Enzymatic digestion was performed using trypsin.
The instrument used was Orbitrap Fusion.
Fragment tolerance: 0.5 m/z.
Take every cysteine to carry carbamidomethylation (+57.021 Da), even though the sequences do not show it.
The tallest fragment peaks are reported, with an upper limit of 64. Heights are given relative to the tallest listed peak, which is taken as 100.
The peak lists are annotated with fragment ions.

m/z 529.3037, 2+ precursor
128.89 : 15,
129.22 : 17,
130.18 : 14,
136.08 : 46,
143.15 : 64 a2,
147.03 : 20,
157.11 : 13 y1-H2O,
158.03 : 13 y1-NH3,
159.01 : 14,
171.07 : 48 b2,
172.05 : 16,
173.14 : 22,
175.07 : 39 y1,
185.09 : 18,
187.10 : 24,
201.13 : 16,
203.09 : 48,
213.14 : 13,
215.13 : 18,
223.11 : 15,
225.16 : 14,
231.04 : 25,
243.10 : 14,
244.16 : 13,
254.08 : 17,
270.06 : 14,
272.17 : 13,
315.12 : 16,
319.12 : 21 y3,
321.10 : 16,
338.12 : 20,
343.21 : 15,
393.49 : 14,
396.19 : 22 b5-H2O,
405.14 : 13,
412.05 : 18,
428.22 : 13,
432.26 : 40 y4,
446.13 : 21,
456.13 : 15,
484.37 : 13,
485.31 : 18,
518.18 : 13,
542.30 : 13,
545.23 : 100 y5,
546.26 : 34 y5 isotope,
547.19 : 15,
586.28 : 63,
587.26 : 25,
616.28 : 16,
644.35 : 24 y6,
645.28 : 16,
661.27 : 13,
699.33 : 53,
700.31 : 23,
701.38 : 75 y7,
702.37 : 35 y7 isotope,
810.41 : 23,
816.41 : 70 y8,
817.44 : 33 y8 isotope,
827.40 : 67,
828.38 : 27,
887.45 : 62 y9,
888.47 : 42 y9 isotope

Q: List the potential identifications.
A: GLADGVIISGR
How sure: 99%

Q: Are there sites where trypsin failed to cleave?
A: Zero.

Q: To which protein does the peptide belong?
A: Photosystem I assembly BtpA (Tery_4795, Q10VH8), residues 180 to 190.

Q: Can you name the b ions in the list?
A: b2.

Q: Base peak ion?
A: What appears at m/z 545.23 is y5, namely the last 5 residues (IISGR), charge 1+.